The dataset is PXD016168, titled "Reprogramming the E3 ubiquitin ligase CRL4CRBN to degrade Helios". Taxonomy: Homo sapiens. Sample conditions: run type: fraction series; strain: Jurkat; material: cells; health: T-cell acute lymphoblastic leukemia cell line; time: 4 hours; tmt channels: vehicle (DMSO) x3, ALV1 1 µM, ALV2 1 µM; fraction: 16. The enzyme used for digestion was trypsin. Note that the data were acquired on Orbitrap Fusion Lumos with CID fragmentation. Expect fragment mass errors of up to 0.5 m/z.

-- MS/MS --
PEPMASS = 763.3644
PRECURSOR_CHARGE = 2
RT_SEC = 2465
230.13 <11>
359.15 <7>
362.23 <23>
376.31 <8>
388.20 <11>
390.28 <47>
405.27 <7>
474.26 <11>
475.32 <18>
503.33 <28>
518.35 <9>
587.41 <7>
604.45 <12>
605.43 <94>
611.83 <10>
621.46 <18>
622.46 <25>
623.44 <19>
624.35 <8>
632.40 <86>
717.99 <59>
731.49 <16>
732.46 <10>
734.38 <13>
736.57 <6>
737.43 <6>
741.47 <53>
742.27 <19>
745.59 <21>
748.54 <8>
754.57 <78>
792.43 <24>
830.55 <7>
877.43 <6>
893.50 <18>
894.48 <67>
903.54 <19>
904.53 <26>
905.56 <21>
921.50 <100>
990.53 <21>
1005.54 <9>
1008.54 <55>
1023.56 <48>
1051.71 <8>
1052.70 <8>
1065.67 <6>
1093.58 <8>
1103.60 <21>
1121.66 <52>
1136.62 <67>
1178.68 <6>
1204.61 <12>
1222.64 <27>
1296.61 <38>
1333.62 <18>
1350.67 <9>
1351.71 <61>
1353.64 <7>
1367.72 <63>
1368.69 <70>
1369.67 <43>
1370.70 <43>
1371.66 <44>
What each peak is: 405.27 is y3 +TER | 518.35 is y4 +L | 605.43 is y5 +S | 734.38 is y6 +E | 894.48 is y7 +C[+57.0215] | 1023.56 is y8 +E | 1136.62 is y9 +L | 390.28 is b1 +[+229.1629]-C[+57.0215] | 503.33 is b2 +L | 632.40 is b3 +E | 792.43 is b4 +C[+57.0215] | 921.50 is b5 +E | 1008.54 is b6 +S | 1121.66 is b7 +L | 1222.64 is b8 +T | 1351.71 is b9 +E | 388.20 is y3-NH3 | 587.41 is y5-H2O | 877.43 is y7-NH3 | 1005.54 is y8-H2O | 903.54 is b5-H2O | 990.53 is b6-H2O | 1103.60 is b7-H2O | 1204.61 is b8-H2O | 1333.62 is b9-H2O | 362.23 is a1 | 475.32 is a2 | 604.45 is a3 | 893.50 is a5 | 1093.58 is a7 | 754.57 is precursor-H2O(2+)
Hits:
  [+229.1629]-C[+57.0215]LEC[+57.0215]ESLTER, 99%
Elemental formula: C58[13C]4H105N16[15N]O23S2; Calculated monoisotopic mass: 1524.7115 Da; Precursor error: +1.8 ppm; Intensity explained: 60%; Cleavages seen: 9 of 9; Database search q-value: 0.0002; Protein: Ubiquitin carboxyl-terminal hydrolase 1 (USP1, O94782); Order not fixed by the main ion series: none